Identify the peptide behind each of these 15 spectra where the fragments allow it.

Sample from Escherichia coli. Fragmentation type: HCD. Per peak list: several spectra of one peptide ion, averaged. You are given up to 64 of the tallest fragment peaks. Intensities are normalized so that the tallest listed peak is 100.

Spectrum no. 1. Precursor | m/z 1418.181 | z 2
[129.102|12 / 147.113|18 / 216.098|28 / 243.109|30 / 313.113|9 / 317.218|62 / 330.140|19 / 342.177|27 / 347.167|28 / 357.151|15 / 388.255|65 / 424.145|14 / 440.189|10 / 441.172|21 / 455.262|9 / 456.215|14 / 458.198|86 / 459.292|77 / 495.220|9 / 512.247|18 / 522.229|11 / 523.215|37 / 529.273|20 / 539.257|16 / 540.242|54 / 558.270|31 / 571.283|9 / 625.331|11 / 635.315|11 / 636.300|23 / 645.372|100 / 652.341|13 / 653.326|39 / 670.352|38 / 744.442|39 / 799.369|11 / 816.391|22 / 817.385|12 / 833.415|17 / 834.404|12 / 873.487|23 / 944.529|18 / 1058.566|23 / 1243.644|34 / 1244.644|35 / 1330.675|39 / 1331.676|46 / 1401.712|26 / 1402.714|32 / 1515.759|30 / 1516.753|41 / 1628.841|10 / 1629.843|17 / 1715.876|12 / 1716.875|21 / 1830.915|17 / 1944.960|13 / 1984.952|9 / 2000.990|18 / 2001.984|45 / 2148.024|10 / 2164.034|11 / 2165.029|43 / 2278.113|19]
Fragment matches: 147.113 [y1], 317.218 [y3], 388.255 [y4], 459.292 [y5], 645.372 [y6], 744.442 [y7], 873.487 [y8], 944.529 [y9], 1058.566 [y10], 1244.644 [y12], 1331.676 [y13], 1402.714 [y14], 1516.753 [y15], 1629.843 [y16], 1716.875 [y17], 1830.915 [y18], 1944.960 [y19], 2001.984 [y20], 2165.029 [y21], 2278.113 [y22], 216.098 [b2], 558.270 [b5], 834.404 [b7], 129.102 [y1-H2O], 1984.952 [y20-NH3], 2148.024 [y21-NH3], 313.113 [b3-H2O], 441.172 [b4-H2O], 540.242 [b5-H2O], 653.326 [b6-H2O], 816.391 [b7-H2O], 817.385 [b7-NH3], 330.140 [internal NASG]
Peptide call: TNDQVIYGNNSLNASGQ[Deamidated]NAEVWAAGLK
Estimated confidence: 0.75
Other possibilities: TNDQVIYGNNSLN[Deamidated]ASGQNAEVWAAGLK, 0.20
These differ only in where the modification sits.

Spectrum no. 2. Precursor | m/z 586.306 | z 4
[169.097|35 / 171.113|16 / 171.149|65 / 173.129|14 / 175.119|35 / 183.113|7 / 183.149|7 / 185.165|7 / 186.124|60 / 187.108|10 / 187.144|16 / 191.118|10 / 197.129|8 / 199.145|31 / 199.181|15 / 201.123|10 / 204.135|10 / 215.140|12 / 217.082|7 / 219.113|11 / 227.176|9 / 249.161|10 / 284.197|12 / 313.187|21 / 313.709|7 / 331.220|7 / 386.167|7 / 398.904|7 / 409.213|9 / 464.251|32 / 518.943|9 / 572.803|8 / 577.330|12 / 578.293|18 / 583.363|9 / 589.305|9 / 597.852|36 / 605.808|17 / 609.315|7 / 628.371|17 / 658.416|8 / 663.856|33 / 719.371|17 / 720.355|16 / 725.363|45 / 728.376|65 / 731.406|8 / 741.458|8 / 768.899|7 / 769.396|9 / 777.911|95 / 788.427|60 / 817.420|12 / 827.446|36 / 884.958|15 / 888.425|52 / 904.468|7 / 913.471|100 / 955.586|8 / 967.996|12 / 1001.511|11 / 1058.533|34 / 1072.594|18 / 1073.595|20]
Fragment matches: 175.119 [y1], 331.220 [y2], 589.305 [y4], 817.420 [y6], 409.213 [y6^2], 572.803 [y9^2], 199.145 [b2], 313.187 [b3], 171.149 [a2]
Peptide call: VVNVGDVVEVM[Carbamidomethyl]VLDIDEERR
Estimated confidence: 0.80

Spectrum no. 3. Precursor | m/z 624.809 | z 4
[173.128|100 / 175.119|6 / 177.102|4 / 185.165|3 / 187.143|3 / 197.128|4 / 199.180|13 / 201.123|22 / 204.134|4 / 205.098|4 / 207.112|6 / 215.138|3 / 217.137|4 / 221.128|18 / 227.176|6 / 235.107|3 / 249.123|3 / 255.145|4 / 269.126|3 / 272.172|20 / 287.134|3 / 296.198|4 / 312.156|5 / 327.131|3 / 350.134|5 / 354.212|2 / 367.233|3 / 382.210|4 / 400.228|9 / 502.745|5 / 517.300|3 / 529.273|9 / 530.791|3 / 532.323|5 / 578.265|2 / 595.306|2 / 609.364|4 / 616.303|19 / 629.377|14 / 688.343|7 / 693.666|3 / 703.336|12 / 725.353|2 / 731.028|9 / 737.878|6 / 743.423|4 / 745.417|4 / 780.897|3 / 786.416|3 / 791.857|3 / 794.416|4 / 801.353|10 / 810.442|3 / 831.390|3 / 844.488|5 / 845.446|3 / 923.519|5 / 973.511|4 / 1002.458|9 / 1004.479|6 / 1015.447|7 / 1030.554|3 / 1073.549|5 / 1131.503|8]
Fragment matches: 175.119 [y1], 272.172 [y2], 400.228 [y3], 529.273 [y4], 616.303 [y5], 703.336 [y6], 831.390 [y7], 1002.458 [y9], 1131.503 [y10], 201.123 [b2], 255.145 [y2-NH3], 296.198 [b3-H2O], 173.128 [a2], 199.180 [internal II-CO], 227.176 [internal II]
Peptide call: SIIGLMIES[Carbamidomethyl]NIHEGNQSSEQPR
Estimated confidence: 0.90

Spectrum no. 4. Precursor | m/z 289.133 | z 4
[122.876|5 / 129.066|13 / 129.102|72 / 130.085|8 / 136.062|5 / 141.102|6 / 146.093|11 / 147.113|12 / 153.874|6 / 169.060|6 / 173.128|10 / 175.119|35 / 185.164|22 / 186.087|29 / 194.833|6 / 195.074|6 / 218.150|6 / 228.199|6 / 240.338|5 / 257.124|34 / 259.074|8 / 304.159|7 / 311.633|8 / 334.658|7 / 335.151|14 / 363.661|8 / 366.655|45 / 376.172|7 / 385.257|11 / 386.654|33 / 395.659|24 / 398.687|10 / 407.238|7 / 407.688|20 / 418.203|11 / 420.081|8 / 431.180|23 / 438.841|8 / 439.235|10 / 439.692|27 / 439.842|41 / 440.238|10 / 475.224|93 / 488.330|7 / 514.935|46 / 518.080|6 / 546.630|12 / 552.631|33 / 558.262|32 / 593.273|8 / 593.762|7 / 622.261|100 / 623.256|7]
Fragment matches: 175.119 [y1], 304.159 [y2], 418.203 [y3], 475.224 [y4], 622.261 [y5], 311.633 [y5^2], 439.692 [y8^2], 558.262 [y5-CH4SO], 366.655 [y6-H2O^2], 395.659 [y7-NH3^2], 407.688 [y8-CH4SO^2], 431.180 [y8-NH3^2], 257.124 [internal AGQ], 623.256 [y5 13C]
Peptide call: KM[Oxidation]AGQM[Oxidation]GNER
Estimated confidence: 0.99

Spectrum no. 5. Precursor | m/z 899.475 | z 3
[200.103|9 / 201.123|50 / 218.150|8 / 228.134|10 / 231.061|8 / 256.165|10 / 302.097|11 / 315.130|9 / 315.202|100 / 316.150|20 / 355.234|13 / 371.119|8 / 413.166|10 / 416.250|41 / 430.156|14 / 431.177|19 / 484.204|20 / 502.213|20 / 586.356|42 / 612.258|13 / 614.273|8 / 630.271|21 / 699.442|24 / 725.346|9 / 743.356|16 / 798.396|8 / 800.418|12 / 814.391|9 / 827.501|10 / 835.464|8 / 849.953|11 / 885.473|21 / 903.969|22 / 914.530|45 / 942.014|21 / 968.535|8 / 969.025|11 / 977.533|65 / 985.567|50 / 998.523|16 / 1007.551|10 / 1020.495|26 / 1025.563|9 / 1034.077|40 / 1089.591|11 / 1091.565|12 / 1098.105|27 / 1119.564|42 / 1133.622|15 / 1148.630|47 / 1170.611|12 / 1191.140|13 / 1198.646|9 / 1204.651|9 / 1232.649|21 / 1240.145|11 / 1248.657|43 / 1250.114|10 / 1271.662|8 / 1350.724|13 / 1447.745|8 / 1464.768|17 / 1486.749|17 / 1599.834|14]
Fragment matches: 1007.551 [y10], 1170.611 [y11], 1271.662 [y12], 1486.749 [y14], 1599.834 [y15], 800.418 [y15^2], 849.953 [y16^2], 885.473 [y17^2], 942.014 [y18^2], 977.533 [y19^2], 1034.077 [y20^2], 1098.105 [y21^2], 1133.622 [y22^2], 1191.140 [y23^2], 1248.657 [y24^2], 201.123 [b2], 316.150 [b3], 431.177 [b4], 502.213 [b5], 630.271 [b6], 743.356 [b7], 814.391 [b8], 998.523 [b10], 968.535 [y19-H2O^2], 969.025 [y19-NH3^2], 1025.563 [y20-NH3^2], 1089.591 [y21-NH3^2], 1240.145 [y24-NH3^2], 413.166 [b4-H2O], 484.204 [b5-H2O], 612.258 [b6-H2O], 725.346 [b7-H2O], 200.103 [internal AQ], 228.134 [internal IN], 231.061 [internal DD], 256.165 [internal ALA], 302.097 [internal DDA], 315.130 [internal DAQ], 355.234 [internal ALAV], 430.156 [internal DDAQ]
Peptide call: SLDDAQIALAVINTTYASQIGLTPAK plus a sodium ion in place of a proton (+21.982 Da), site not determined
Estimated confidence: 0.99

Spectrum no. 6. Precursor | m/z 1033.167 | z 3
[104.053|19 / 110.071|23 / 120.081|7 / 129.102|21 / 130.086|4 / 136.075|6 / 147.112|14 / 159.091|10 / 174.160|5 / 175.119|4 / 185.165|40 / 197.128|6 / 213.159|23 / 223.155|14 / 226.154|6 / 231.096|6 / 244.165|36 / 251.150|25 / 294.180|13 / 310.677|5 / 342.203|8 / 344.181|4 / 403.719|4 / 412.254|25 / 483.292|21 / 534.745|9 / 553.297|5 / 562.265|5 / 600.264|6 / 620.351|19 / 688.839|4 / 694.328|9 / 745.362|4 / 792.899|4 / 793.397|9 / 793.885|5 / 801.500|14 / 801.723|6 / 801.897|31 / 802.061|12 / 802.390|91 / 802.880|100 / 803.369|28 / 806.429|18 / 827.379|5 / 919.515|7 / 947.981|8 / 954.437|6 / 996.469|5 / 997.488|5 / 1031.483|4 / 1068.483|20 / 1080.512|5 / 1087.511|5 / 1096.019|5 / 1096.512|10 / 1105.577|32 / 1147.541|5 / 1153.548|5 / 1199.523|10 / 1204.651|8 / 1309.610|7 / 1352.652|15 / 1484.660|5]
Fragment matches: 147.112 [y1], 244.165 [y2], 412.254 [y4], 483.292 [y5], 620.351 [y6], 310.677 [y6^2], 806.429 [y7], 403.719 [y7^2], 919.515 [y8], 1105.577 [y10], 553.297 [y10^2], 1204.651 [y11], 129.102 [y1-H2O], 130.086 [y1-NH3], 226.154 [y2-H2O], 231.096 [a2], 342.203 [internal IDL], 104.053 [Imm-M], 110.071 [Imm-H], 136.075 [Imm-Y], 159.091 [Imm-W]
Peptide call: EEYPQSAAIDLRC[Carbamidomethyl]VNM[Oxidation]VADLWHAPAPK
Estimated confidence: 0.90

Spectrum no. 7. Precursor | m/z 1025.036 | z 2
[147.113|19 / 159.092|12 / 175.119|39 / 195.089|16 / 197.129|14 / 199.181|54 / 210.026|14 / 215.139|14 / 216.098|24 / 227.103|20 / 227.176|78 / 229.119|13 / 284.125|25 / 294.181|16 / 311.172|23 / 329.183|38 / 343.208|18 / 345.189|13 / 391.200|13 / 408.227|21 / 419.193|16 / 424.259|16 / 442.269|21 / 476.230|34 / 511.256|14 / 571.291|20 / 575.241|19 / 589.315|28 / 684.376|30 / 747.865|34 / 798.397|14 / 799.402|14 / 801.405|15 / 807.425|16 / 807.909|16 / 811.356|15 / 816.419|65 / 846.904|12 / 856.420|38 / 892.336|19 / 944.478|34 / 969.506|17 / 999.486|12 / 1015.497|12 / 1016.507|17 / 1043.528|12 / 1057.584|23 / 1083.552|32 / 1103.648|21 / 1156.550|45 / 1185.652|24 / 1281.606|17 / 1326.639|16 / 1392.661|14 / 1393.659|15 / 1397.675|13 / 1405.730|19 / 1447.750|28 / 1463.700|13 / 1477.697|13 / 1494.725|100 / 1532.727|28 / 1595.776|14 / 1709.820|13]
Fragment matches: 147.113 [y1], 294.181 [y2], 408.227 [y3], 571.291 [y4], 684.376 [y5], 799.402 [y6], 856.420 [y7], 969.506 [y8], 1083.552 [y10], 1326.639 [y12], 1397.675 [y13], 1494.725 [y14], 747.865 [y14^2], 1595.776 [y15], 798.397 [y15^2], 1709.820 [y16], 227.176 [b2], 391.200 [y3-NH3], 1477.697 [y14-NH3], 846.904 [y16-NH3^2], 199.181 [a2], 216.098 [internal NT], 229.119 [internal DL], 284.125 [internal PAS[Formyl]], 311.172 [internal INT-H2O], 329.183 [internal INT], 442.269 [internal LINT]
Peptide call: ILINTPAS[Formyl]QGGIGDLYNFK
Estimated confidence: 0.99

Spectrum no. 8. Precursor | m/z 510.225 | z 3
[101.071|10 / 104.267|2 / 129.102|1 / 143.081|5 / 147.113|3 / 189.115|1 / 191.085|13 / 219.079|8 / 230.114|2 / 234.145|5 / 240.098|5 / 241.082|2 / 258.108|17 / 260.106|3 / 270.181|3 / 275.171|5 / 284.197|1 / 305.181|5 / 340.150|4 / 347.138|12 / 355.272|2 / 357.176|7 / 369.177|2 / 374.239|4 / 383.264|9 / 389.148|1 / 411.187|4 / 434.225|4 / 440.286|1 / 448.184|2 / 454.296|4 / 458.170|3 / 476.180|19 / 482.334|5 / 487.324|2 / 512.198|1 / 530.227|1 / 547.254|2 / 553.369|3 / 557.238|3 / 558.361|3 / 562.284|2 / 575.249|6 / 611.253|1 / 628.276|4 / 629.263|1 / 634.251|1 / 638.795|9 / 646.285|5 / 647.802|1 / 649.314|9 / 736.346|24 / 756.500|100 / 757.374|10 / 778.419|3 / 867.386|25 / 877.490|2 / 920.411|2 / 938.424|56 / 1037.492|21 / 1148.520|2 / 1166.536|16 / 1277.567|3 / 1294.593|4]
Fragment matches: 147.113 [y1], 234.145 [y2], 305.181 [y3], 434.225 [y4], 562.284 [y5], 649.314 [y6], 736.346 [y7], 219.079 [b2], 347.138 [b3], 476.180 [b4], 575.249 [b5], 646.285 [b6], 129.102 [y1-H2O], 458.170 [b4-H2O], 557.238 [b5-H2O], 628.276 [b6-H2O], 629.263 [b6-NH3], 191.085 [a2], 448.184 [a4], 547.254 [a5], 357.176 [internal QEV], 389.148 [internal MQE], 101.071 [Imm-Q]
Peptide call: SMQEVAM[Oxidation]SSQEASK
Estimated confidence: 0.99

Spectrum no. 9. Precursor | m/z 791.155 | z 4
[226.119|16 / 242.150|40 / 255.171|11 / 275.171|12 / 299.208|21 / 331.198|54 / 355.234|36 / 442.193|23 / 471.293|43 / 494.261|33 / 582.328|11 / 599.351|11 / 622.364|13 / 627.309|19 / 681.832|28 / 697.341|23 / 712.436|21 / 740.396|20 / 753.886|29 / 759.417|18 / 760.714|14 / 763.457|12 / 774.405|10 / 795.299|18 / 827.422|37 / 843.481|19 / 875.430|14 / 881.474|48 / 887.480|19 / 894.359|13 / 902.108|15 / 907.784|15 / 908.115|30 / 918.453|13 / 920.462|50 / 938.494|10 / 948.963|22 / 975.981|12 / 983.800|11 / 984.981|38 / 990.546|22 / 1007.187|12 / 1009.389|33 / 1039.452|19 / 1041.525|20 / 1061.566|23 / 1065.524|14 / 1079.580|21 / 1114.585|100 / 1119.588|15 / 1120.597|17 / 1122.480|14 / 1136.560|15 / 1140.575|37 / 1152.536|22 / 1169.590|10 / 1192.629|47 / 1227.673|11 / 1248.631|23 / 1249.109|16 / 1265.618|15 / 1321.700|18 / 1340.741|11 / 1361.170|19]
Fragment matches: 331.198 [y3], 494.261 [y4], 759.417 [y6], 1169.590 [y9], 697.341 [y11^2], 753.886 [y12^2], 827.422 [y13^2], 920.462 [y14^2], 984.981 [y15^2], 1041.525 [y16^2], 1140.575 [y18^2], 760.714 [y18^3], 875.430 [y21^3], 1361.170 [y22^2], 907.784 [y22^3], 975.981 [y15-H2O^2], 1136.560 [b19-H2O^2], 442.193 [internal PQTD], 627.309 [internal PTLEW], 908.115 [y22^3 13C]
Peptide call: VLGK[Carbamyl]PQTDPTLEWFLSHC[Carbamidomethyl]HIHKYPSK
Estimated confidence: 0.80
Other possibilities: [Carbamyl]-VLGKPQTDPTLEWFLSHC[Carbamidomethyl]HIHKYPSK, 0.15
These differ only in where the modification sits.

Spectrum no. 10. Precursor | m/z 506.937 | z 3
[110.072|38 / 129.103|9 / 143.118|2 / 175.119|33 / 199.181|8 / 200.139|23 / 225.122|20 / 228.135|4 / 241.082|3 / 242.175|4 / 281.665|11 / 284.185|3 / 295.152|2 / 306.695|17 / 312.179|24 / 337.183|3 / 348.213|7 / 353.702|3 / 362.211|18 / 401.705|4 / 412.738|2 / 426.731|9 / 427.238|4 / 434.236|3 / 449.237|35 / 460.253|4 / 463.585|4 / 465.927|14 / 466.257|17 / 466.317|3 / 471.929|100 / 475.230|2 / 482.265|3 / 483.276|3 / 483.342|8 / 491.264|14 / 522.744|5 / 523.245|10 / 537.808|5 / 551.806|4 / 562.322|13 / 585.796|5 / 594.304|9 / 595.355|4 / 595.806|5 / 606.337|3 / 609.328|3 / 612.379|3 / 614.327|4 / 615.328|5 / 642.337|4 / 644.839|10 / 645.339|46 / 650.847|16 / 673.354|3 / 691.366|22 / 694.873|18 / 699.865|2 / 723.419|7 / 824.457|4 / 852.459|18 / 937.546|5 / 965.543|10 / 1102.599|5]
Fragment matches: 175.119 [y1], 312.179 [y2], 449.237 [y3], 225.122 [y3^2], 562.322 [y4], 281.665 [y4^2], 691.366 [y5], 295.152 [y2-NH3], 673.354 [y5-H2O], 337.183 [y5-H2O^2], 401.705 [y6-NH3^2], 595.806 [b9-NH3^2], 199.181 [a2], 110.072 [Imm-H]
Peptide call: LLRM[Carbamidomethyl]EQELHHR
Estimated confidence: 0.85
Other possibilities: LLRME[Carbamidomethyl]QELHHR, 0.05; [Carbamidomethyl]-LLRMEQELHHR, 0.05
These differ only in where the modification sits.

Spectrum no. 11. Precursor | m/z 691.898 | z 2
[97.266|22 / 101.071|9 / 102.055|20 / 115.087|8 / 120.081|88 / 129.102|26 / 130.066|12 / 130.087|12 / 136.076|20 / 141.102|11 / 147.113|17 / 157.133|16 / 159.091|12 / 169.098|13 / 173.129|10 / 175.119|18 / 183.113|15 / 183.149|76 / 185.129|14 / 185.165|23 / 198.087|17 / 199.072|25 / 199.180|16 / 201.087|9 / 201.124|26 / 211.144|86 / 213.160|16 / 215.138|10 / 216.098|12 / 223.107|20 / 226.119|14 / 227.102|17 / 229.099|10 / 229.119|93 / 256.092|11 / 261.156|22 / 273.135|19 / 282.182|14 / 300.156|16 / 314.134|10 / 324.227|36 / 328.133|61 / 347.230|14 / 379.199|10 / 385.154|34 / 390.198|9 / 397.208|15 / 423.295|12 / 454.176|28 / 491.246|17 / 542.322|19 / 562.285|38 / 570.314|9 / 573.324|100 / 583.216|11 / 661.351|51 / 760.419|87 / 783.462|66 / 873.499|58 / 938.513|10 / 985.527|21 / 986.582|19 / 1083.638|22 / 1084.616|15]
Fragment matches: 147.113 [y1], 261.156 [y3], 390.198 [y4], 491.246 [y5], 562.285 [y6], 661.351 [y7], 760.419 [y8], 873.499 [y9], 986.582 [y10], 1083.638 [y11], 542.322 [y11^2], 229.119 [b2], 300.156 [b3], 397.208 [b4], 129.102 [y1-H2O], 130.087 [y1-NH3], 379.199 [b4-H2O], 201.124 [a2], 282.182 [internal APL], 324.227 [internal PLI], 423.295 [internal PLIV]
Peptide call: LDAPLIVVATQ[Deamidated]GGK
Estimated confidence: 0.99

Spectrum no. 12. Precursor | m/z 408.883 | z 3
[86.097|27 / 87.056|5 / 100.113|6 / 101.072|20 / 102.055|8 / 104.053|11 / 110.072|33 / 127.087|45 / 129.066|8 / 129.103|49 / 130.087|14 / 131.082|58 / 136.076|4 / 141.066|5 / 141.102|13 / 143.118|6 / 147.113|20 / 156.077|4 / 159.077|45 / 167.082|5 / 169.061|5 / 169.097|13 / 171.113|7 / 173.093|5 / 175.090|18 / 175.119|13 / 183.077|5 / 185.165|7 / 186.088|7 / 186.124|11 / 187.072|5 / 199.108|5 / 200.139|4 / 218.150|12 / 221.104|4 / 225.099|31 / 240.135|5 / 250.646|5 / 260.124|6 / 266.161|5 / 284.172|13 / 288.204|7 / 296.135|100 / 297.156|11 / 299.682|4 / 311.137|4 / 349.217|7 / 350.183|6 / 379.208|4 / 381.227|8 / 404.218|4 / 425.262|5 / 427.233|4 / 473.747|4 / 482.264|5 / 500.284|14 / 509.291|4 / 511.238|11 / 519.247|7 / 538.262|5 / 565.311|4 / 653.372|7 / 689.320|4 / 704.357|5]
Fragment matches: 147.113 [y1], 284.172 [y2], 653.372 [y6], 159.077 [b2], 260.124 [b3], 129.103 [y1-H2O], 130.087 [y1-NH3], 266.161 [y2-H2O], 565.311 [y5-NH3], 141.066 [b2-H2O], 131.082 [a2], 101.072 [Imm-Q], 110.072 [Imm-H]
Peptide call: SATPAQ[Oxidation]AQAVHK
Estimated confidence: 0.90

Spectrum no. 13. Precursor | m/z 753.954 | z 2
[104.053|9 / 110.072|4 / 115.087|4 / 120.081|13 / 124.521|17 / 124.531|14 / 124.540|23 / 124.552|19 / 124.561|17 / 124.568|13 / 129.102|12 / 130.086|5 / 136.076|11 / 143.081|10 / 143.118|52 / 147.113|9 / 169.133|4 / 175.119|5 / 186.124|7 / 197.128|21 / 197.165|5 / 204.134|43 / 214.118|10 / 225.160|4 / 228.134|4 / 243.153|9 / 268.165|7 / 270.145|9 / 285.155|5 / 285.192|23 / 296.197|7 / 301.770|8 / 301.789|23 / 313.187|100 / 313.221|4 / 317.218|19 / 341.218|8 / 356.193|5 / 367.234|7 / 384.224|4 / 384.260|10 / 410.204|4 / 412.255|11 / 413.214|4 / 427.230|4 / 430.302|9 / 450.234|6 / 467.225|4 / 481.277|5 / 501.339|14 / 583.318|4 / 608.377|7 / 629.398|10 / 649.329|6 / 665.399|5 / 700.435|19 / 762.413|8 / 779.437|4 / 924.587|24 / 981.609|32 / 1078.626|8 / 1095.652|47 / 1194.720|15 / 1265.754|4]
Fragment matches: 147.113 [y1], 204.134 [y2], 317.218 [y3], 430.302 [y4], 501.339 [y5], 629.398 [y6], 700.435 [y7], 924.587 [y9], 981.609 [y10], 1095.652 [y11], 1194.720 [y12], 1265.754 [y13], 313.187 [b4], 412.255 [b5], 583.318 [b7], 129.102 [y1-H2O], 130.086 [y1-NH3], 186.124 [y2-H2O], 1078.626 [y11-NH3], 143.118 [a2], 285.192 [a4], 384.260 [a5], 115.087 [internal AA-CO], 143.081 [internal AA], 197.165 [internal PI[Methyl]-CO], 214.118 [internal VN], 225.160 [internal PI[Methyl]], 285.155 [internal AVN], 296.197 [internal PI[Methyl]A], 341.218 [internal VAAV], 356.193 [internal AAVN], 384.224 [internal AQAL], 608.377 [internal PI[Methyl]AQAL]
Peptide call: AVAAVNGPI[Methyl]AQALIGK
Estimated confidence: 0.99

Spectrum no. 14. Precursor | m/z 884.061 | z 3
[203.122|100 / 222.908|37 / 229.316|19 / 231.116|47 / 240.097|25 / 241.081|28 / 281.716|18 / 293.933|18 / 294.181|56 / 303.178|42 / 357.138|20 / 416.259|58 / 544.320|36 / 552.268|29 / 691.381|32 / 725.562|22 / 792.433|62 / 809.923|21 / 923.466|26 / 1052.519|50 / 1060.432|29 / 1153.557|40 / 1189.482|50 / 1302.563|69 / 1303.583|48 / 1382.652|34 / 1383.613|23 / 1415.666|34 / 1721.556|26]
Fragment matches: 294.181 [y2], 552.268 [y4], 1060.432 [y8], 1189.482 [y9], 1302.563 [y10], 1415.666 [y11], 231.116 [b2], 203.122 [a2], 1303.583 [y10 13C]
Peptide call: MVEMSKYDNHLLEDYTEEEFK
Estimated confidence: 0.90

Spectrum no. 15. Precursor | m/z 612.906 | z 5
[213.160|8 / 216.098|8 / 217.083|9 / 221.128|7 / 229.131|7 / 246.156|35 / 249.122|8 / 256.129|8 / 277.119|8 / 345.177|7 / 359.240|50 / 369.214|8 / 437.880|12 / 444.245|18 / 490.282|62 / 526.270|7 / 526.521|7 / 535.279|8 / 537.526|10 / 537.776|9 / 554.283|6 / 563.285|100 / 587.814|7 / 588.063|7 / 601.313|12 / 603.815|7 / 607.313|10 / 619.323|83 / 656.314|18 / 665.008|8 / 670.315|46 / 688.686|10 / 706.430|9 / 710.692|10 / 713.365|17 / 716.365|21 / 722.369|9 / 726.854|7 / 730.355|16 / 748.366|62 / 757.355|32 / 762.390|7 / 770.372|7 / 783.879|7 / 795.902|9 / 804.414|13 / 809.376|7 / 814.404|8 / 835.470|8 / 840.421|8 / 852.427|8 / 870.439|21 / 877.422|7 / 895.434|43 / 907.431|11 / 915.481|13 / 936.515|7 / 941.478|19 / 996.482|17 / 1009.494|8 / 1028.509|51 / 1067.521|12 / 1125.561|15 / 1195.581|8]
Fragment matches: 246.156 [y2], 359.240 [y3], 490.282 [y4], 619.323 [y5], 748.366 [y6], 895.434 [y7], 996.482 [y8], 1067.521 [y9], 1195.581 [y10], 217.083 [b2], 345.177 [b3], 444.245 [b4], 607.313 [b5], 770.372 [b6], 907.431 [b7], 670.315 [b11^2], 726.854 [b12^2], 783.879 [b14^2], 840.421 [b15^2], 229.131 [y2-NH3], 601.313 [y5-H2O], 730.355 [y6-H2O], 877.422 [y7-H2O], 795.902 [y14-H2O^2], 221.128 [internal TF-CO], 249.122 [internal TF], 277.119 [internal FE]
Peptide call: TDKVYYHHTGHIGGIK[Carboxymethyl]QATFEEMIAR
Estimated confidence: 0.99